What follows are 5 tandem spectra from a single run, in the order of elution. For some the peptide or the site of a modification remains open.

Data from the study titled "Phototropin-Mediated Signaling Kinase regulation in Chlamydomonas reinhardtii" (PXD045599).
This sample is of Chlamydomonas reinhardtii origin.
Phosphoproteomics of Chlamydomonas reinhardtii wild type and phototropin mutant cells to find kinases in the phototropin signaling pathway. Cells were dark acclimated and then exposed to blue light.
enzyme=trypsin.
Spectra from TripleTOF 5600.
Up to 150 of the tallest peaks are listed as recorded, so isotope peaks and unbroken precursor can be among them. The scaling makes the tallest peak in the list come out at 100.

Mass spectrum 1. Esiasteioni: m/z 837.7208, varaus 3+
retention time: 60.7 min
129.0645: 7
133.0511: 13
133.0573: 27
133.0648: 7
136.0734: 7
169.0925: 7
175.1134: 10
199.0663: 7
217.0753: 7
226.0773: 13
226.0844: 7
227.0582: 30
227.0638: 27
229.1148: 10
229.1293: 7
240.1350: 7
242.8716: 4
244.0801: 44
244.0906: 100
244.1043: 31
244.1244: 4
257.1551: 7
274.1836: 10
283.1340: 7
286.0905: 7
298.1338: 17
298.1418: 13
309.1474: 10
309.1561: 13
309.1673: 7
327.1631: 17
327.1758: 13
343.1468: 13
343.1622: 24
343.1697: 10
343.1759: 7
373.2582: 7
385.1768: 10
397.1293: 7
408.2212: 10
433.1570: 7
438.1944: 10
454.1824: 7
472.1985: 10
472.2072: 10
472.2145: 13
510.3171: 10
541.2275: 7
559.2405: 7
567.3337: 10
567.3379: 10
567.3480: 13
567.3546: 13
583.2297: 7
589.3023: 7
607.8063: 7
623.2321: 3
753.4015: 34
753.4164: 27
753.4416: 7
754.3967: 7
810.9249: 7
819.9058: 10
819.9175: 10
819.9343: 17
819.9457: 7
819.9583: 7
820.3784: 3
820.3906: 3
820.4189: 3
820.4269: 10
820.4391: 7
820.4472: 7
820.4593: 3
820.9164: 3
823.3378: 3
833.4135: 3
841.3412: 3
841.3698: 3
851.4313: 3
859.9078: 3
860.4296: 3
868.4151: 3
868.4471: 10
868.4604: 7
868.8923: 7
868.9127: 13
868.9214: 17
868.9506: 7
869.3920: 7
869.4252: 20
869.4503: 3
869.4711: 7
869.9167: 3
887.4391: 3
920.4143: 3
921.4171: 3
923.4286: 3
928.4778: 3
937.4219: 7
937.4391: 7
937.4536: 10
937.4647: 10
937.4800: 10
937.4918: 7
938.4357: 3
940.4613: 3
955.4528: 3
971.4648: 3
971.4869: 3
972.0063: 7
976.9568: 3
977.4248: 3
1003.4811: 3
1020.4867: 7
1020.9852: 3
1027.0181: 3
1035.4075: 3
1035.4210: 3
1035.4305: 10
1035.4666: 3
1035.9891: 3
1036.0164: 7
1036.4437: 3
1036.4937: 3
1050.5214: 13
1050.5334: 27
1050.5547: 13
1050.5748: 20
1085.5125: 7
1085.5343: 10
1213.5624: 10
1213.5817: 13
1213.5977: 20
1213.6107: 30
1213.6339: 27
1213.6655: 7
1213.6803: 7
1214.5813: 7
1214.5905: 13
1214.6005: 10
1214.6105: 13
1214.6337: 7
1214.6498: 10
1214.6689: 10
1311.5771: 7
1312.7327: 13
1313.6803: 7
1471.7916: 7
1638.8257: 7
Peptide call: DQVESSEPAGTVYLS(+79.97)DGEGHVVR
Posterior probability: 0.99
Modifications: phosphorylation on S15 | Chemical formula: C102H160N29O43P | Calculated mass: 2510.0962 Da | Cleavages seen: 13 of 22 | Residues whose order the peaks leave open: D1-Q2, S6-E7, A9-V12, Y13-L14, S15-D16, G17-E18, V22-R23
Matched peaks: y2 at 274.1836 | y3 at 373.2582 | y4 at 510.3171 | y5 at 567.3379 | y7 at 753.4015 | y9 at 1035.4305 | y11 at 1311.5771 | y15 2+ at 820.3784 | y16 2+ at 868.9127 | y18 2+ at 976.9568 | b2 at 244.0906 | b3 at 343.1622 | b4 at 472.2072 | b5 at 559.2405 | y9-H3PO4 at 937.4536 | y10-H3PO4 at 1050.5334 | y11-H3PO4 at 1213.5977 | y16-H3PO4 at 1638.8257 | y16-H3PO4 2+ at 819.9175 | y16-H2O 2+ at 859.9078 | y19-H3PO4 2+ at 971.4648 | y20-H3PO4 2+ at 1035.9891 | y21-H3PO4 2+ at 1085.5343 | b2-H2O at 226.0844 | b2-NH3 at 227.0638 | b5-H2O at 541.2275 | int EPA at 298.1418 | int ESSE at 433.1570 | int PAGTVY at 589.3023 | Imm-Y at 136.0734 | y20-H3PO4 2+ isotope at 1036.4937

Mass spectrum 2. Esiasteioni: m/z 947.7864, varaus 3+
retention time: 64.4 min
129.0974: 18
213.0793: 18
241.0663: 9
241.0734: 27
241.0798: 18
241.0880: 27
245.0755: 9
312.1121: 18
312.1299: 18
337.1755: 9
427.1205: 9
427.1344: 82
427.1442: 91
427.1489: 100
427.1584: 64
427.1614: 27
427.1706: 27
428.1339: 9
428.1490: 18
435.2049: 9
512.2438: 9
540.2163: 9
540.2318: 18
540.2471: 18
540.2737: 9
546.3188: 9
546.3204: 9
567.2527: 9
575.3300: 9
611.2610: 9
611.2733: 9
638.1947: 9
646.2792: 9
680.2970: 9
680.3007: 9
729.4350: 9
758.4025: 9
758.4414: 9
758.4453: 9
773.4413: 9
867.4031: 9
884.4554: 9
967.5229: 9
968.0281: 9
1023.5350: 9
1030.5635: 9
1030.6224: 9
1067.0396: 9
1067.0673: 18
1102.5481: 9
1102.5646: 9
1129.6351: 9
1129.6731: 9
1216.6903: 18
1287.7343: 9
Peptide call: (+42.01)-S(+79.97)EADLASLSVEDSQASVGSKPDAEAKK
Posterior probability: 0.90
Modifications: acetylation on the N-terminus and phosphorylation on S1 | Chemical formula: C114H190N31O51P | Calculated mass: 2840.2965 Da | Cleavages seen: 7 of 26 | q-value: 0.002 | Residues whose order the peaks leave open: S1-L5, L8-S16, G18-K20, P21-D22, A23-K27
Matched peaks: y5 at 546.3204 | y7 at 758.4025 | y10 at 1030.5635 | y11 at 1129.6351 | y20 2+ at 1023.5350 | y21 2+ at 1067.0396 | y22 2+ at 1102.5481 | b5 at 638.1947 | b2-H3PO4 at 241.0798 | b4-H3PO4 at 427.1442 | b5-H3PO4 at 540.2318 | b6-H3PO4 at 611.2610

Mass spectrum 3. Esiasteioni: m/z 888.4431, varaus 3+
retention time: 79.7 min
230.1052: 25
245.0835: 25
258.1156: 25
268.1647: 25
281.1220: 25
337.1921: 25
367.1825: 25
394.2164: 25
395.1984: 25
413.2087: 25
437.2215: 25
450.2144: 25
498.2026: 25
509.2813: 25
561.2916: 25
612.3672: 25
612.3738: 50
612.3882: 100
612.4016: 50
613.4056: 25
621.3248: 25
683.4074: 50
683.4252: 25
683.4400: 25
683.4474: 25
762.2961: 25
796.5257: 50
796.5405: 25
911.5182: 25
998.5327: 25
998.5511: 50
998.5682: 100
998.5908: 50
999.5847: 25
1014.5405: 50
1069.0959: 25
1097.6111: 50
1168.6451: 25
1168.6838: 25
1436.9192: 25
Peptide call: QTSLPS(+79.97)PNRS(+79.97)PVAAVSDLAPVIQR
Posterior probability: 0.70
Also possible: QTS(+79.97)LPSPNRS(+79.97)PVAAVSDLAPVIQR (confidence 0.05); QTS(+79.97)LPS(+79.97)PNRSPVAAVSDLAPVIQR (confidence 0.05); other (confidence 0.20)
The peaks do not settle the modification site.
Matched peaks, assuming the first: y5 at 612.3882 | y6 at 683.4252 | y8 at 911.5182 | y9 at 998.5682 | y10 at 1097.6111 | y11 at 1168.6838 | b4-NH3 at 413.2087 | b5-H2O at 509.2813 | int PVA at 268.1647

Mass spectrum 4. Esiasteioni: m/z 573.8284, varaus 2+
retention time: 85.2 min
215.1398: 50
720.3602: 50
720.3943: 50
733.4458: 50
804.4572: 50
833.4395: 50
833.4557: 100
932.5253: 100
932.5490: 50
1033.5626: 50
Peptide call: ITVIEALMEK
Posterior probability: 0.90
Modifications: none | Chemical formula: C51H91N11O16S | Calculated mass: 1145.6366 Da | Cleavages seen: 4 of 9 | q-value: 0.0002 | Residues whose order the peaks leave open: E5-K10
Matched peaks: y6 at 720.3602 | y7 at 833.4395 | y8 at 932.5253 | y9 at 1033.5626 | b2 at 215.1398

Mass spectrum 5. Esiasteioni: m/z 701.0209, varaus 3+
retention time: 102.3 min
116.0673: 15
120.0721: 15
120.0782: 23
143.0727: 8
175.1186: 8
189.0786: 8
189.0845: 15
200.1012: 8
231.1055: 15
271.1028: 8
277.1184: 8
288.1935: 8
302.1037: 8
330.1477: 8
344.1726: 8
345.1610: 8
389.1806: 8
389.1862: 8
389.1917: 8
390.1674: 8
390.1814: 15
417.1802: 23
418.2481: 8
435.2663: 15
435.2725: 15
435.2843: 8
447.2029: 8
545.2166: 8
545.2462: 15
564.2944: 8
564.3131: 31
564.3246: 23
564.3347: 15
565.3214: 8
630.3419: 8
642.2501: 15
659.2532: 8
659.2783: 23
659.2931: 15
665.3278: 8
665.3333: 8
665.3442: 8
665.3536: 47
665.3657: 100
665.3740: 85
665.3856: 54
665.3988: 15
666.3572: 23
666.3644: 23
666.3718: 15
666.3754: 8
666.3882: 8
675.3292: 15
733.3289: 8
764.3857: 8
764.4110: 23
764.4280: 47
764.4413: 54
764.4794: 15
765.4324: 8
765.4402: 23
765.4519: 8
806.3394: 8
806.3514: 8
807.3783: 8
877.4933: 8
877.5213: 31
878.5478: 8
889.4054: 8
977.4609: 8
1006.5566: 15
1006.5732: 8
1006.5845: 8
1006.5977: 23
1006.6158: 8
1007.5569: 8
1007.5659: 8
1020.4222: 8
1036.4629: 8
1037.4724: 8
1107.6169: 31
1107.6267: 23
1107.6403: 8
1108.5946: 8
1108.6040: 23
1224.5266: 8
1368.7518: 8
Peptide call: STPDGFQNFTELVTEFIR
Posterior probability: 0.99
Modifications: none | Chemical formula: C95H141N23O31 | Calculated mass: 2100.0164 Da | Cleavages seen: 10 of 17 | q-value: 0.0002 | Residues whose order the peaks leave open: S1-T2, P3-Q7, N8-F9, F16-I17
Matched peaks: y1 at 175.1186 | y3 at 435.2725 | y4 at 564.3131 | y5 at 665.3657 | y6 at 764.4280 | y7 at 877.5213 | y8 at 1006.5566 | y9 at 1107.6169 | b2 at 189.0845 | b7 at 733.3289 | b11 at 1224.5266 | y3-NH3 at 418.2481 | int FQN at 390.1814 | int PDGF at 417.1802 | int GFQN at 447.2029 | int PDGFQN at 659.2783 | Imm-F at 120.0782 | y4 isotope at 565.3214 | y6 isotope at 765.4324